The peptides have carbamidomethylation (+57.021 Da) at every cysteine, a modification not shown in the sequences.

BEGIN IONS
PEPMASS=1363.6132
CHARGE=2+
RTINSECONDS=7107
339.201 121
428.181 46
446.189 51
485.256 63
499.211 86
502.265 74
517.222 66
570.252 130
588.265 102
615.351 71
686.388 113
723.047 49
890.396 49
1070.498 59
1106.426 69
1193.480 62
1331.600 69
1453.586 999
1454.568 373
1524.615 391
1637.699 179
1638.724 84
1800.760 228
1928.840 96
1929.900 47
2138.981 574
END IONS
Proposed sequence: ATASDAAPLQYLAPYSGCSMGEYFR (confidence 0.90)
Chemical formula: C120H176N30O39S2; Calculated monoisotopic mass: 2725.2152 Da; Mass error: -1.2 ppm; Explained intensity: 83%
Peak annotations: int. PLQ 339.20, b5-H2O 428.18, b5 446.19, y3 485.26, b6-H2O 499.21, int. PLQY 502.27, b6 517.22, b7-H2O 570.25, b7 588.27, int. PLQYL 615.35, int. PLQYLA 686.39, y9 1106.43, y10 1193.48, y12 1453.59, y13 1524.62, y14 1637.70, y15 1800.76, y16 1928.84, y18 2138.98

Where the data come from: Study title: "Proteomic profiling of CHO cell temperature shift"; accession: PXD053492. The biological source of the sample is Cricetulus griseus. Recorded for this sample: strain: CHO-K1 (monoclonal antibody producing); material: cells; medium: SFM-II; treatment: 37 °C (no shift). Digestion of the proteins employed trypsin. The spectra come from Orbitrap Eclipse, and fragmentation was by HCD.